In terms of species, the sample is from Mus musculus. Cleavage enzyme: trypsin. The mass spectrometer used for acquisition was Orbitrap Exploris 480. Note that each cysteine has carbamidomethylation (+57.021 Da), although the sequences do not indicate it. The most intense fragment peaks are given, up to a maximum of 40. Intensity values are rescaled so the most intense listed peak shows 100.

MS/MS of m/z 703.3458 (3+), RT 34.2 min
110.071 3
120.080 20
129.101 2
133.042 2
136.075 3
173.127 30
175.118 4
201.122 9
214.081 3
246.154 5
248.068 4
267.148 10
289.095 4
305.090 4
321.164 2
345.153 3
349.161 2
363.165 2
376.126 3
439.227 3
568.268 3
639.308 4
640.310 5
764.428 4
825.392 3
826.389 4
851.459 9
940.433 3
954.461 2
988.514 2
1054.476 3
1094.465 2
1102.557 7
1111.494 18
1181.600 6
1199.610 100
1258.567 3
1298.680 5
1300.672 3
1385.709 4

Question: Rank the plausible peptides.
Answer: SISCGAFSVPGGHSLYLEAR 99%

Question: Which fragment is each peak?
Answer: imm H (110.07); imm F (120.08); imm C(cam) (133.04); imm Y (136.08); a2 (173.13); y1 (175.12); b2 (201.12); y2 (246.15); int SC (248.07); int CGA (289.10); int SCG (305.09); int PGGH (349.16); int GAFS (363.17); int SCGA (376.13); y6 (764.43); y7 (851.46); y18^2+ (954.46); y8 (988.51); y10 (1102.56); y11-18 (1181.60); y11 (1199.61); y12 (1298.68); y13 (1385.71)